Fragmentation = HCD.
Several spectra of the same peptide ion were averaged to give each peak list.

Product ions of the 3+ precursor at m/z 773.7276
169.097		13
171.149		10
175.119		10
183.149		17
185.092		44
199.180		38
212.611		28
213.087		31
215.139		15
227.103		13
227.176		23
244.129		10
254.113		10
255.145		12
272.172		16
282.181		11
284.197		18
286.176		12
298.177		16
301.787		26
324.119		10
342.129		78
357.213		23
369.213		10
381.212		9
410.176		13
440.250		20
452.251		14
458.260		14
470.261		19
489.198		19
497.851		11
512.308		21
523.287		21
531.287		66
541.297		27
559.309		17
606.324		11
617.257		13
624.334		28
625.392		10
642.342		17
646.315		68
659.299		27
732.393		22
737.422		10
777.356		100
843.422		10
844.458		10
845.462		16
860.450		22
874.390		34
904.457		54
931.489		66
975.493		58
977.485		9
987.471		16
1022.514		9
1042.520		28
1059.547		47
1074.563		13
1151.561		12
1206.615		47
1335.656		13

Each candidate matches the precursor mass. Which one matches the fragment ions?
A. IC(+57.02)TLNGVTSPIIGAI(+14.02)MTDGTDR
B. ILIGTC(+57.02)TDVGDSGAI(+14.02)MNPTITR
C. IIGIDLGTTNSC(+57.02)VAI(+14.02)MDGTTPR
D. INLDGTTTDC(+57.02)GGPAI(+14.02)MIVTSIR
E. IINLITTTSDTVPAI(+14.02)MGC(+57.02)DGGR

IIGIDLGTTNSC(+57.02)VAI(+14.02)MDGTTPR, option C. Matches (b and y ions) = 2 for A, 2 for B, 12 for C, 1 for D and 2 for E.

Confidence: confident
Identified fragments:
y1 175.119
a2 199.180
b2 227.176
y2-NH3 255.145
y2 272.172
b3 284.197
b5 512.308
y5 531.287
b6 625.392
y6 646.315
y7 777.356
y8 904.457
y9 975.493
y10 1074.563